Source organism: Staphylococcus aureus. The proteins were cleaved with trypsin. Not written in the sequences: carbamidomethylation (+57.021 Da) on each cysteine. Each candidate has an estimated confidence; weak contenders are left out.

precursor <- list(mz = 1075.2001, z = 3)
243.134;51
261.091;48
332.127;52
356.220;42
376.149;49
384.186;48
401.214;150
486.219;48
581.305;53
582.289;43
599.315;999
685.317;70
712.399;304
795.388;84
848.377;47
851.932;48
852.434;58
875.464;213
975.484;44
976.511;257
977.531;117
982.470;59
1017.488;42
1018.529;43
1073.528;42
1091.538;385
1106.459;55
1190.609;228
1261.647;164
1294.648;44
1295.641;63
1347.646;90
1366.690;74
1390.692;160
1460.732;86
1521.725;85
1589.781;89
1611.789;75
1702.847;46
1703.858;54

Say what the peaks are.
401.214 -> y3; 599.315 -> y5; 712.399 -> y6; 875.464 -> y7; 976.511 -> y8; 1091.538 -> y9; 1190.609 -> y10; 1261.647 -> y11; 1390.692 -> y12; 1521.725 -> y13; 486.219 -> b5; 685.317 -> b7; 848.377 -> b8; 1106.459 -> b10; 1347.646 -> b12; 1460.732 -> b13; 1589.781 -> b14; 795.388 -> b14(2+); 1702.847 -> b15; 851.932 -> b15(2+); 1017.488 -> b18(2+); 384.186 -> y3-17; 581.305 -> y5-18; 582.289 -> y5-17; 1073.528 -> y9-18; 243.134 -> internal-LE; 261.091 -> internal-ME; 332.127 -> internal-MEA; 356.220 -> internal-ILE; 852.434 -> b15(2+) isotope; 1703.858 -> b15 isotope

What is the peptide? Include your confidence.
ALEGDAQYEEKILELMEAVDTYIPTPER (prob. 99%)